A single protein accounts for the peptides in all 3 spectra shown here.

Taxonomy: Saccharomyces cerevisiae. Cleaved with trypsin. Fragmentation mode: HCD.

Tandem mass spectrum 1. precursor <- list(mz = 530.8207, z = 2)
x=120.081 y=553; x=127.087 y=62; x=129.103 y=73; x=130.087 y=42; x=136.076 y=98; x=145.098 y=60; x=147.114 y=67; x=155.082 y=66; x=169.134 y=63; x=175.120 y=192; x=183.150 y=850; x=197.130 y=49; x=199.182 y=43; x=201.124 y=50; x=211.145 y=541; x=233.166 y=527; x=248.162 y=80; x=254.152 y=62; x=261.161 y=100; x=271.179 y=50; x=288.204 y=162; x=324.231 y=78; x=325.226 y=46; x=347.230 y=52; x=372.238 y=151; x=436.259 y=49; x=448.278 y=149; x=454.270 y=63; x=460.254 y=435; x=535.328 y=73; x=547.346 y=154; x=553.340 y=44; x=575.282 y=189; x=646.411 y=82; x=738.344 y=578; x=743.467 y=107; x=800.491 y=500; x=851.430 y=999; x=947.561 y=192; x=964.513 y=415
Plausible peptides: {"IFGPVVTVTK": 0.90}
Assignments: F immonium at 120.081; y1-H2O at 129.103; y1-NH3 at 130.087; y1 at 147.114; a2 at 233.166; y2 at 248.162; internal GPV at 254.152; b2 at 261.161; y3 at 347.230; y7^2 at 372.238; y4 at 448.278; y5 at 547.346; y6 at 646.411; y7 at 743.467; y8 at 800.491; y9 at 947.561

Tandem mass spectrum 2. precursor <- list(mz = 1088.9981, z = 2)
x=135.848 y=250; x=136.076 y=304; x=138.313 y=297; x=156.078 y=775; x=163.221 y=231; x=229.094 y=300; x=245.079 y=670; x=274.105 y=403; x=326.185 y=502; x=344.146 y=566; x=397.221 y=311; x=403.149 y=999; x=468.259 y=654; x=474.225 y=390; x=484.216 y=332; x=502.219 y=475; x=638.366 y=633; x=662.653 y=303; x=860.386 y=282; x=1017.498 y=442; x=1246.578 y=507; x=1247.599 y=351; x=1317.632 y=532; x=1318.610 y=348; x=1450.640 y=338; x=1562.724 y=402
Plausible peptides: {"SADEVINMANDSEYGLAAGIH": 0.99}
Assignments: Y immonium at 136.076; y1 at 156.078; internal DE at 245.079; b3 at 274.105; y3 at 326.185; internal DEV at 344.146; y4 at 397.221; b4 at 403.149; y5 at 468.259; a5 at 474.225; b5 at 502.219; y7 at 638.366; b8 at 860.386; y10 at 1017.498; y12 at 1246.578

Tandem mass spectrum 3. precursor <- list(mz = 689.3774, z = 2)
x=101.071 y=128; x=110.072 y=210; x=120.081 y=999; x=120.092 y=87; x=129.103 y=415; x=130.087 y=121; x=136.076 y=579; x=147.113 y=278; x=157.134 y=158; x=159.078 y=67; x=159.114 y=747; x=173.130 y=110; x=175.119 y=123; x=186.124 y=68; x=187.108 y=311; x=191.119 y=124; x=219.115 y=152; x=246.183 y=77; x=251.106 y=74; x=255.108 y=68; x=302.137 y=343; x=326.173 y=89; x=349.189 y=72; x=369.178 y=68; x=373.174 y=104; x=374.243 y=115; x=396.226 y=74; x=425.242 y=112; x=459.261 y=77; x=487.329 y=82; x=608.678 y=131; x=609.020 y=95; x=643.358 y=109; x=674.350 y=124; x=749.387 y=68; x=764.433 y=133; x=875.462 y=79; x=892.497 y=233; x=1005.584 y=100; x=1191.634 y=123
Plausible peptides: {"SVDALQNYLQVK": 0.99}
Assignments: Q immonium at 101.071; y1-H2O at 129.103; y1-NH3 at 130.087; Y immonium at 136.076; y1 at 147.113; a2 at 159.114; b2 at 187.108; y2 at 246.183; b3 at 302.137; b4 at 373.174; y3 at 374.243; y4 at 487.329; y6 at 764.433; y7-NH3 at 875.462; y7 at 892.497; y8 at 1005.584; y10 at 1191.634

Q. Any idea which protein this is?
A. Potassium-activated aldehyde dehydrogenase, mitochondrial (ALD4, P46367).

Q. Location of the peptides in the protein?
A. IFGPVVTVTK (422-431), SADEVINMANDSEYGLAAGIH (434-454), SVDALQNYLQVK (500-511).

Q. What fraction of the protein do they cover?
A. The protein has 519 residues and they cover 43 of them (8%).